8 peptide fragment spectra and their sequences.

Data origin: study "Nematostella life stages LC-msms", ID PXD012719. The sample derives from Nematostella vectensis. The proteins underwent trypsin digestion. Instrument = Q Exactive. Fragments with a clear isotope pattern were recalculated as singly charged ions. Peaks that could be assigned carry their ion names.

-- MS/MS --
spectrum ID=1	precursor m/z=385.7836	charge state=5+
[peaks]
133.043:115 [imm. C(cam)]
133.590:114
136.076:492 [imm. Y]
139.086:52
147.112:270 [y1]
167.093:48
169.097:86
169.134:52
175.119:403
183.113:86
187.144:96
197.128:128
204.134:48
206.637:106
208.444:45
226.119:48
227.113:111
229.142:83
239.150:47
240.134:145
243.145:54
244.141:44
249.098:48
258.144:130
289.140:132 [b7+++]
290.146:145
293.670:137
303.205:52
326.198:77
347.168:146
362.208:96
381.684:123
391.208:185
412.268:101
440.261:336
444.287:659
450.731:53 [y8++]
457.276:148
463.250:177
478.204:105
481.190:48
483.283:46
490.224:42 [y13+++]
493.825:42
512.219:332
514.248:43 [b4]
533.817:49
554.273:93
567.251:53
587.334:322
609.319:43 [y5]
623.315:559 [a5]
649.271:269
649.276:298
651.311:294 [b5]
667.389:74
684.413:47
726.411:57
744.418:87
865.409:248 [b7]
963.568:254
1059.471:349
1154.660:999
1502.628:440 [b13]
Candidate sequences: {"RHYGHVDC[+57.0215]PGHADYIK": "99%"}

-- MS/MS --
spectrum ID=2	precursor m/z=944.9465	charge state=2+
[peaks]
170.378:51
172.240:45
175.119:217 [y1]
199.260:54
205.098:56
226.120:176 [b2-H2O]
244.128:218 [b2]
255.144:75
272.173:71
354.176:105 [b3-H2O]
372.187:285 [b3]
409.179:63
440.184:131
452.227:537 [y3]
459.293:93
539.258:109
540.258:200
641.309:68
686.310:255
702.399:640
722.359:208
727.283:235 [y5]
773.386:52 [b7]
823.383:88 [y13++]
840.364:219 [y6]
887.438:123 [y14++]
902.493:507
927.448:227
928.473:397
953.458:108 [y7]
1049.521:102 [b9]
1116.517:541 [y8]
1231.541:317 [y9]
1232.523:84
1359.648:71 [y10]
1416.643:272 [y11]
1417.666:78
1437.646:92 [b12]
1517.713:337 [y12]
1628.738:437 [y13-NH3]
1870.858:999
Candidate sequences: {"DKQTGKDYLLC[+57.0215]DYNR": "99%"}

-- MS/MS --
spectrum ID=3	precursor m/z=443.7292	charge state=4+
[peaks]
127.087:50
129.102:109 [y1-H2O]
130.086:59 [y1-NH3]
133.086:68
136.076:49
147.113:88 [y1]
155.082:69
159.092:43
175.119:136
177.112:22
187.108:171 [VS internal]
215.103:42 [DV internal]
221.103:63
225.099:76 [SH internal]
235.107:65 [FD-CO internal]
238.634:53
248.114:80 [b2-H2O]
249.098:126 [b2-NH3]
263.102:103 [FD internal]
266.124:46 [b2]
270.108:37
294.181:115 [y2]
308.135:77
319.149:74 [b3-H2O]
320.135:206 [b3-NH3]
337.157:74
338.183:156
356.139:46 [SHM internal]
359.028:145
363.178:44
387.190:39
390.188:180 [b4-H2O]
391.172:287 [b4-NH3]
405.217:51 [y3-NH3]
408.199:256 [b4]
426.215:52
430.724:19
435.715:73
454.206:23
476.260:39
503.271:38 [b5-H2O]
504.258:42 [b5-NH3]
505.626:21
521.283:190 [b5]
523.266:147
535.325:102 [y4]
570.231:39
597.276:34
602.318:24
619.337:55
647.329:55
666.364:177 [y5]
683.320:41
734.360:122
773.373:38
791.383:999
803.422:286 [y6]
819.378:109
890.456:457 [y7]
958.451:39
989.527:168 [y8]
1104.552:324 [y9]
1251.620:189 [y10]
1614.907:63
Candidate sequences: {"QHAAIFDVSHMLQFK": "99%"}

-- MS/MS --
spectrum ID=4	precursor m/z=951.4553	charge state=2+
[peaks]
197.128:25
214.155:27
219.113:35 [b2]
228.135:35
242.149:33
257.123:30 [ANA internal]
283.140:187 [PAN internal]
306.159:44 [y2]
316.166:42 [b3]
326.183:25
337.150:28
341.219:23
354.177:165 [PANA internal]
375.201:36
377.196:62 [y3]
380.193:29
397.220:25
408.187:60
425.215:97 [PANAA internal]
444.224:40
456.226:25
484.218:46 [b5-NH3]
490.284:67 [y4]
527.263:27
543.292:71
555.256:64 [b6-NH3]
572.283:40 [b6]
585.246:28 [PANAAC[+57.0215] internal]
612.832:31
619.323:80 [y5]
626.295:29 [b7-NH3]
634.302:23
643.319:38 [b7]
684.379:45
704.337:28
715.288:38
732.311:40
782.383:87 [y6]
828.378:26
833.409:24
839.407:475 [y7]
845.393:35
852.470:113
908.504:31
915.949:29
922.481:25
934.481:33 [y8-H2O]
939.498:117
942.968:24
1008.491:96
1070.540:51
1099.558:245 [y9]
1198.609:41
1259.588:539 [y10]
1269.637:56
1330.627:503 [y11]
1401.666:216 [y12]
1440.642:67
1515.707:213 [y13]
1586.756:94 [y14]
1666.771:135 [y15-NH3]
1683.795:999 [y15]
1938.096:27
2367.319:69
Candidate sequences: {"AFPANAAC[+57.0215]FLGYELAMR": "99%"}

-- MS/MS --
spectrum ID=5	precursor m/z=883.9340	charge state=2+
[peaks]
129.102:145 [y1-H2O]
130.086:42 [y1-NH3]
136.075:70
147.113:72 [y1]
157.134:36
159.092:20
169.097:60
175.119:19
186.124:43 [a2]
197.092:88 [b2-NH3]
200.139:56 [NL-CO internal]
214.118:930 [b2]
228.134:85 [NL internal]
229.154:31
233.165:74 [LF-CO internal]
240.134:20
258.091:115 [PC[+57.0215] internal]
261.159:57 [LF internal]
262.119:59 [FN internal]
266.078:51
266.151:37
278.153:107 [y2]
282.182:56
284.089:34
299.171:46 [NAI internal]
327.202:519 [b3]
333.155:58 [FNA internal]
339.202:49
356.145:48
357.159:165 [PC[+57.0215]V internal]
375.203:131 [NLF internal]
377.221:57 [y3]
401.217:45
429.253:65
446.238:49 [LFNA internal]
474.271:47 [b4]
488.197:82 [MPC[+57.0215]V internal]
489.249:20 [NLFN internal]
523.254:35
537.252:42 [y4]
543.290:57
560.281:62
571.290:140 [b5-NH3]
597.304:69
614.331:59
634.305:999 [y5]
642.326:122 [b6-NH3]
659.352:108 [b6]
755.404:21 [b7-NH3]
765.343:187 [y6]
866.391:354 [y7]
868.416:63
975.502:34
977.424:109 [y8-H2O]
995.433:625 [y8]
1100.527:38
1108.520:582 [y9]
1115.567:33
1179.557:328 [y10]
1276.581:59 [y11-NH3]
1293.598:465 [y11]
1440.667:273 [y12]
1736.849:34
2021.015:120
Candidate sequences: {"VNLFNAIETMPC[+57.0215]VMK": "99%"}

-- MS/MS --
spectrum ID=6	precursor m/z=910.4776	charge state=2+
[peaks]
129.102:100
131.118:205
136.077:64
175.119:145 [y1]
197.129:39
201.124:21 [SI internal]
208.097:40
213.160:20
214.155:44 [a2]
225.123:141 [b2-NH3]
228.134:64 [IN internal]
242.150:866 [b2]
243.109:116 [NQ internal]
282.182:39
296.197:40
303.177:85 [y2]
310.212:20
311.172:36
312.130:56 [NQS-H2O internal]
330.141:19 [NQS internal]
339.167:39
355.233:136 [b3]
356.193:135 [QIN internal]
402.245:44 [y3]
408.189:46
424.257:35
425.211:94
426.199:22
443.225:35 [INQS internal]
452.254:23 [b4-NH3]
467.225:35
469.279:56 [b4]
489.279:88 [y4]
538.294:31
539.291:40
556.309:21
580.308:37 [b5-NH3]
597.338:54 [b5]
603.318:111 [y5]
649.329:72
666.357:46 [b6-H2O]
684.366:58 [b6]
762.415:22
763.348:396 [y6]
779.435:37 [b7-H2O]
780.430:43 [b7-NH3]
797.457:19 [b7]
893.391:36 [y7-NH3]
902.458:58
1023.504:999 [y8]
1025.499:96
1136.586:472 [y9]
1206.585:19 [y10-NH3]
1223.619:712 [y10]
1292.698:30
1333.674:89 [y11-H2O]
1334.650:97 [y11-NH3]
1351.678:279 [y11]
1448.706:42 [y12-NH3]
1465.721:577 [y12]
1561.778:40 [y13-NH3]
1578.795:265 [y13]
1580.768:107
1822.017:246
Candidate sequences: {"LQINQSIIFC[+57.0215]NSVQR": "99%"}

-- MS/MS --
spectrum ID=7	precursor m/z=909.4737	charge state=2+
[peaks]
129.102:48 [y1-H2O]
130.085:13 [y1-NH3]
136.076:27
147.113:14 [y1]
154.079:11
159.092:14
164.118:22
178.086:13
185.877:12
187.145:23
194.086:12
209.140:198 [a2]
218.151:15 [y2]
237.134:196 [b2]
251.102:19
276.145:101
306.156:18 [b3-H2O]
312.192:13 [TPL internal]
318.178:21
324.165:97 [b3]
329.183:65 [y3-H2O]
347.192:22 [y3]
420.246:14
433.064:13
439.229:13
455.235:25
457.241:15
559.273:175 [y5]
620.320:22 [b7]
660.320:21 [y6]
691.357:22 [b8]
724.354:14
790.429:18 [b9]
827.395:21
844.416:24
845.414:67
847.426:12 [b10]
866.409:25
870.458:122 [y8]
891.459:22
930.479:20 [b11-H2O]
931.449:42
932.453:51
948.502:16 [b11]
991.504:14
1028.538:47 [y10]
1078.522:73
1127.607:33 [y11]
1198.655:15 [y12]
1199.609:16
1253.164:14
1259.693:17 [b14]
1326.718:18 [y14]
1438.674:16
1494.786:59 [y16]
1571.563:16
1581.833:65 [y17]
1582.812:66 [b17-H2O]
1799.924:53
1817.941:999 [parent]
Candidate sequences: {"HVSPAGAAVGTPLTPDEAK": "99%"}

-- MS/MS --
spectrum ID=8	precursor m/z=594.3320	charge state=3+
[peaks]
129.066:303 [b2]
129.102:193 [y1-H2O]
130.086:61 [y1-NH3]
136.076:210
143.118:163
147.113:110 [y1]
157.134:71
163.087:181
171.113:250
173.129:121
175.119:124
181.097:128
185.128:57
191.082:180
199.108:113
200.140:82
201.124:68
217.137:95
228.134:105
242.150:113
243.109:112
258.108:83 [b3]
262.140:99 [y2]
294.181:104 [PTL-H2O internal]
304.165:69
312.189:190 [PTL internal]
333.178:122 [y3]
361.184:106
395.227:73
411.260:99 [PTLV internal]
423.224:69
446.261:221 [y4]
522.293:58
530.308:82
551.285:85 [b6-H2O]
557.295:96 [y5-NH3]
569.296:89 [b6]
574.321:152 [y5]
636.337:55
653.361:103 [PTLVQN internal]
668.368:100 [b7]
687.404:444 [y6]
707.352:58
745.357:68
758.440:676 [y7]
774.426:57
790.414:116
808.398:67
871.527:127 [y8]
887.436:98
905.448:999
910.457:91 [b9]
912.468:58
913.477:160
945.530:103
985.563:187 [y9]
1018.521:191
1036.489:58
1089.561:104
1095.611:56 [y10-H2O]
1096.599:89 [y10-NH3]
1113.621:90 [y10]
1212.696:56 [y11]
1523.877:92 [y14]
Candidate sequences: {"GAEPTLVQNLALQLADK": "99%"}